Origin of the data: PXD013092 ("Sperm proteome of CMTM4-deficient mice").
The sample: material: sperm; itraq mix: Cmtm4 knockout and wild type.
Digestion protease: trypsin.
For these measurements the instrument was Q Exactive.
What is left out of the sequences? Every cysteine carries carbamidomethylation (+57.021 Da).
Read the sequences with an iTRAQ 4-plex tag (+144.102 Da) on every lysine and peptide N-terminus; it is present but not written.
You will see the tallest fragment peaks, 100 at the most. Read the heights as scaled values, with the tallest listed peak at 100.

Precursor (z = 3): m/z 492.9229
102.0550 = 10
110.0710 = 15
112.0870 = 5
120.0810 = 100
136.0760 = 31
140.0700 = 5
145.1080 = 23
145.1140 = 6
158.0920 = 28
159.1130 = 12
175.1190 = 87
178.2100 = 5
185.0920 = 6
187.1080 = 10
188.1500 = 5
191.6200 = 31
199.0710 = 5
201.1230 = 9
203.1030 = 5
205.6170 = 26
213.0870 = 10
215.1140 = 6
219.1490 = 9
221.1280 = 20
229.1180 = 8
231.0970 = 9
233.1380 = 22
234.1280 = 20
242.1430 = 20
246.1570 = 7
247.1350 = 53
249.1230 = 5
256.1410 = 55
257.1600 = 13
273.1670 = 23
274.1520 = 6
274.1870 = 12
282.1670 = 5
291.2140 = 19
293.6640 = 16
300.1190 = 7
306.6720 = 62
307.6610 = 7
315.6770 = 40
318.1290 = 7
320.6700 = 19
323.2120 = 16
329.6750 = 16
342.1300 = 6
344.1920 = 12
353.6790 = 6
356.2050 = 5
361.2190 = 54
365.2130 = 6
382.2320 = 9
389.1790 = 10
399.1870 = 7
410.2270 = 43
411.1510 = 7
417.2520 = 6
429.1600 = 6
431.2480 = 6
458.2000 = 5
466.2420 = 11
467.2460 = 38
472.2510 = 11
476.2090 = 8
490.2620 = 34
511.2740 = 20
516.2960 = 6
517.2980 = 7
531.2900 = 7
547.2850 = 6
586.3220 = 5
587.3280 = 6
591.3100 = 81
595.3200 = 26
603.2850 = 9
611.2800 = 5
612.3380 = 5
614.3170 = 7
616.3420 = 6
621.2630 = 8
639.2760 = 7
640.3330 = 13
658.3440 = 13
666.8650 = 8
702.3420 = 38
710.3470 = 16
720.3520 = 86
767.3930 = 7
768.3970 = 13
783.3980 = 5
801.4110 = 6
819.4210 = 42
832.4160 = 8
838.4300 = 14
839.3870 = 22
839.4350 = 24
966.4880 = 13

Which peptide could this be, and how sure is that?
1) QHTFVETESVR | 99%

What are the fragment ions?
175.1190 = y1 | 274.1870 = y2 | 361.2190 = y3 | 490.2620 = y4 | 591.3100 = y5 | 720.3520 = y6 | 819.4210 = y7 | 966.4880 = y8 | 273.1670 = b1 | 410.2270 = b2 | 205.6170 = b2 2+ | 511.2740 = b3 | 256.1410 = b3 2+ | 658.3440 = b4 | 329.6750 = b4 2+ | 158.0920 = y1-NH3 | 257.1600 = y2-NH3 | 344.1920 = y3-NH3 | 472.2510 = y4-H2O | 702.3420 = y6-H2O | 801.4110 = y7-H2O | 247.1350 = b3-H2O 2+ | 640.3330 = b4-H2O | 320.6700 = b4-H2O 2+ | 382.2320 = a2 | 159.1130 = internal-SV-CO | 187.1080 = internal-SV | 201.1230 = internal-VE-CO | 203.1030 = internal-ET-CO | 213.0870 = internal-ET-H2O | 221.1280 = internal-TF-CO | 229.1180 = internal-VE | 231.0970 = internal-ET | 249.1230 = internal-TF | 300.1190 = internal-TES-H2O | 318.1290 = internal-TES | 102.0550 = immonium E | 110.0710 = immonium H | 112.0870 = immonium R-NH3 | 120.0810 = immonium F | 145.1080 = intact tag

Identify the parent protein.
Coatomer subunit delta (Arcn1, Q5XJY5), residues 45 to 55.

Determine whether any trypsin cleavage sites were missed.
No missed cleavages.

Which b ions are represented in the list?
b1, b2, b3 and b4.

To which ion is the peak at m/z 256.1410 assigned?
The peak at m/z 256.1410 is the ion b3 2+, which here means the first 3 residues (QHT), charge 2+.